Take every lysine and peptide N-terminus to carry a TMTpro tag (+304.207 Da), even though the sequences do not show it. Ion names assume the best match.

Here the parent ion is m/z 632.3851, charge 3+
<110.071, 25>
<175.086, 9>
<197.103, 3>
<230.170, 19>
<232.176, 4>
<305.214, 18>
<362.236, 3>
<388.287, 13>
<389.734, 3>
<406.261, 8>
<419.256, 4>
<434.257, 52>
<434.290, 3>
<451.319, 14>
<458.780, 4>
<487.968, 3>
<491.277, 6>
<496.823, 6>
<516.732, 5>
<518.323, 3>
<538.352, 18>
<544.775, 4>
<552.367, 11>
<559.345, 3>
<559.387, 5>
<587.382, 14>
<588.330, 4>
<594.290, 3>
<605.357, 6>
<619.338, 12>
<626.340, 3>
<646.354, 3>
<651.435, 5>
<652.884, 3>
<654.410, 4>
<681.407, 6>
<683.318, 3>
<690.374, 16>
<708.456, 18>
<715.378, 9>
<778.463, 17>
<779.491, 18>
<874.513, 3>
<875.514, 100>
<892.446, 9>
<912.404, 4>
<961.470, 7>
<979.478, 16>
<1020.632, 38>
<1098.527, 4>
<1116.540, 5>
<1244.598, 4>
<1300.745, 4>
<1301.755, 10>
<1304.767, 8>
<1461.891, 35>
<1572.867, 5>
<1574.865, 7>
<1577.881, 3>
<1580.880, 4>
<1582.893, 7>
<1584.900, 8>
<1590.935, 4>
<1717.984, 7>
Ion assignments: 451.32 (y1), 552.37 (y2), 681.41 (y3), 778.46 (y4), 389.73 (y4(2+)), 875.51 (y5), 654.41 (y6(2+)), 1461.89 (y8), 487.97 (y8(3+)), 434.26 (b1), 588.33 (b3), 1020.63 (b4), 559.35 (b5(2+)), 434.29 (y1-NH3), 406.26 (a1), 587.38 (int. PGK), 305.21 (whole tag)
Assignment: EPGKPPETK - 99%
Formula: C67[13C]21H146N14[15N]6O24; Calculated monoisotopic mass: 1894.1345 Da; Error: -0.6 ppm; Intensity explained: 49%; Species: Mus musculus

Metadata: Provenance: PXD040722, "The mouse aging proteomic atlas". Sample species: Mus musculus. Experimental condition: strain: C57BL/6J; genotype: wild type; mixed in run: ages 6, 15, 24 and 30 months. The proteins had been digested by trypsin. The instrument used was Orbitrap Fusion Lumos.